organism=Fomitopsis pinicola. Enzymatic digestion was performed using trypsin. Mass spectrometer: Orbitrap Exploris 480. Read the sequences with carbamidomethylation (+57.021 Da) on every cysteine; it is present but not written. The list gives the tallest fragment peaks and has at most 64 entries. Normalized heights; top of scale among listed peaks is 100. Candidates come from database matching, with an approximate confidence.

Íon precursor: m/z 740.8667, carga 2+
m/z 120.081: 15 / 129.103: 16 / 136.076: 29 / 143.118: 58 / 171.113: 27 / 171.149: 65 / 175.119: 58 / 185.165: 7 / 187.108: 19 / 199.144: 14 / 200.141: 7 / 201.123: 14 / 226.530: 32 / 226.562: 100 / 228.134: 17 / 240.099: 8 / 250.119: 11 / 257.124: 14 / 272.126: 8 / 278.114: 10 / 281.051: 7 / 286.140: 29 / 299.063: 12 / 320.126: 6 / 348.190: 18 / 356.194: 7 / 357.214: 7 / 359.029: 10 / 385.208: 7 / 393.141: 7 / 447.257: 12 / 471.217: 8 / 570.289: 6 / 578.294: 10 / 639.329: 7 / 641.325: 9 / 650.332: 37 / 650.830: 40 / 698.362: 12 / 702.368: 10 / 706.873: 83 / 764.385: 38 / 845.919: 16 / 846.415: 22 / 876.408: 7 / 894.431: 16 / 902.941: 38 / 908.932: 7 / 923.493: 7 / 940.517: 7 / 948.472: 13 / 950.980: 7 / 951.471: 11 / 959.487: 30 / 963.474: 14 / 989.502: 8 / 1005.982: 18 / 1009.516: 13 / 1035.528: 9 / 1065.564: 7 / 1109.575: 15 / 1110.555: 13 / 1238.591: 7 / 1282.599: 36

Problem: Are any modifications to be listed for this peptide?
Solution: No reportable modification.

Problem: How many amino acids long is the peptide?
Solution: The peptide has 13 residues.

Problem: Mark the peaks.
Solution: {"y3 +SNK": 348.190, "y4 +V": 447.257, "y5 +M": 578.294, "y6 +W": 764.385, "y8 +AQ": 963.474, "y9 +F": 1110.555, "y11 +GD": 1282.599, "b2 +VV": 199.144, "y1-H2O": 129.103, "a2": 171.149, "immonium F": 120.081}

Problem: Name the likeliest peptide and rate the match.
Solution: {"VVGDFAQWMVSNK": "99%"}

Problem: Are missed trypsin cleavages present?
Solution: Missed cleavages: none.